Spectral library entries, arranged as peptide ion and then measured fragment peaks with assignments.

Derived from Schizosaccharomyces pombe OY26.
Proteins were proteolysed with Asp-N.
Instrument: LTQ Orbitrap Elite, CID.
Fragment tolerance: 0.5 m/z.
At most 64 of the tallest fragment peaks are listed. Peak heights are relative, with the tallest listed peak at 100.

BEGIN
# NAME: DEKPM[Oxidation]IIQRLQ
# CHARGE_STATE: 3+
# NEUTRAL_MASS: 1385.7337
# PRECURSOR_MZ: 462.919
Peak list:
217.03(6)
245.05(10) = b2
277.12(5)
309.14(9) = b5++
329.35(11) = y5++
342.17(4)
343.44(7)
351.74(10)
356.93(3)
365.81(14) = b6++
373.09(4) = b3
374.14(3)
390.17(4)
390.96(4)
397.39(3)
399.50(5)
401.09(7)
405.09(6)
408.41(31)
416.26(12) = y3
417.16(8)
419.02(4)
420.08(5)
422.25(16) = b7++
424.35(3)
426.11(4)
427.09(10)
428.21(6)
429.11(4)
430.06(8)
431.83(5)
433.09(3)
435.19(3)
435.98(4)
436.96(4)
486.36(3)
488.79(3)
496.87(3)
499.51(6)
505.19(3)
508.18(6)
515.33(3)
520.46(4)
521.47(5)
527.37(3)
529.39(7)
531.64(7)
535.20(3)
544.33(100) = y4
545.31(23) = y4 M+1
555.52(5)
564.48(9) = b9++
571.59(13)
572.23(43) = y9++
593.68(6)
599.38(3)
607.30(3)
617.33(15) = b5
618.32(3) = b5 M+1
621.28(11) = b10++
657.43(14) = y5
658.49(5) = y5 M+1
730.37(41) = b6
731.39(14) = b6 M+1
END
Conf.: 99%

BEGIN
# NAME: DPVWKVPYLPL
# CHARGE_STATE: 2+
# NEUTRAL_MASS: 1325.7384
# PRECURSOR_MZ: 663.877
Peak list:
228.99(52) = y2
230.14(5)
312.08(10) = b3
342.34(5) = y3
374.14(4)
453.23(3)
483.08(5)
489.24(3)
498.27(11) = b4
499.26(3) = b4 M+1
506.83(3)
536.74(3)
549.98(13) = b9++
551.12(7)
555.94(3)
557.91(5) = y9++
574.70(4)
584.32(6) = y5-H2O
585.17(3) = y5-H2O M+1
591.97(4)
593.29(3)
598.82(19) = b10++
601.22(5)
602.29(28) = y5
603.33(9) = y5 M+1
605.72(6)
608.46(3)
615.83(3)
617.96(4)
618.81(4)
620.11(5)
621.02(4)
626.34(5) = b5
628.01(8)
628.88(12)
630.23(5)
632.56(4)
637.07(4)
701.67(8)
702.50(3)
707.30(4) = b6-H2O
721.55(3)
722.55(6)
725.37(21) = b6
726.38(10) = b6 M+1
728.98(4)
737.18(3)
738.43(4)
764.31(6)
787.43(4)
796.68(3)
815.15(3)
829.52(16) = y7
830.50(8) = y7 M+1
886.41(5)
985.50(7) = b8
986.48(3) = b8 M+1
1015.56(19) = y8
1016.60(11) = y8 M+1
1017.73(3)
1098.54(100) = b9
1099.53(66) = b9 M+1
1100.47(25)
1114.78(4) = y9
END
Conf.: 99%

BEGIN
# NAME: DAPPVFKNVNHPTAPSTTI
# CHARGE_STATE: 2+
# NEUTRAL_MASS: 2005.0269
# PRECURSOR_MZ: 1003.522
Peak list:
482.27(4)
518.29(29) = y5
519.30(9) = y5 M+1
569.37(6) = y11++
589.32(6) = y6
638.53(3)
643.51(3)
652.08(9)
782.46(3)
785.69(6)
787.39(28) = y8
788.45(12) = y8 M+1
813.82(5)
836.54(9)
844.89(7)
845.76(6)
853.58(3)
861.90(4)
862.67(7)
880.62(3)
893.09(9)
896.50(4)
901.38(5)
902.26(18)
906.46(4) = y9-H2O
907.42(4)
910.89(100) = y17++
920.89(4)
924.32(7)
925.44(5)
928.94(7)
937.54(12)
938.48(7)
946.40(55) = y18++
968.42(6) = b9
1016.37(3)
1033.58(19)
1034.57(11)
1038.50(6) = y10
1039.62(4) = y10 M+1
1083.52(3)
1104.52(7)
1105.64(4)
1201.53(3) = b11-H2O
1202.55(4) = b11-NH3
1219.63(28) = b11
1220.63(19) = b11 M+1
1221.65(6)
1234.61(3) = y12-NH3
1251.63(13) = y12
1252.67(7) = y12 M+1
1302.69(13)
1303.65(7)
1373.73(4)
1379.77(8) = y13
1380.72(4) = y13 M+1
1471.81(6) = b14-NH3
1488.80(18) = b14
1489.86(14) = b14 M+1
1490.86(6)
1526.77(9) = y14
1527.86(5) = y14 M+1
1723.07(6) = y16
1723.97(5) = y16 M+1
END
Conf.: 99%

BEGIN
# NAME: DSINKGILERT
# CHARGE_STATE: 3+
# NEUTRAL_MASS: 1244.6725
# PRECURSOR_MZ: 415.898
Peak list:
155.96(3)
175.01(8)
203.00(10) = b2
259.62(25) = y4++
260.25(3)
269.06(3)
270.11(4)
276.27(6) = y2
286.09(3)
298.08(6)
299.10(2)
304.21(4)
316.04(3)
317.16(2)
326.95(53)
327.94(23)
328.90(2)
341.64(22)
342.25(4)
342.98(2)
344.93(3)
347.09(2)
348.68(2)
350.76(18)
352.11(2)
355.85(7)
358.74(15)
363.49(2)
364.70(2)
369.14(4)
370.10(5)
371.11(3)
372.13(3)
373.26(2)
375.08(5)
377.67(6)
379.00(4)
379.96(5)
381.04(5)
385.14(4)
386.09(5)
387.20(5)
388.26(3)
457.59(3)
465.82(51) = y8++
466.61(16)
467.39(2)
475.35(2)
518.31(40) = y4
519.33(6) = y4 M+1
522.43(100) = y9++
523.58(3)
564.02(3)
565.84(2) = y10++
570.87(10)
571.62(2)
578.65(7)
597.27(3)
615.33(8) = b6
616.51(2) = b6 M+1
688.34(2) = y6
710.32(8)
711.45(3)
728.38(7) = b7
END
Conf.: 99%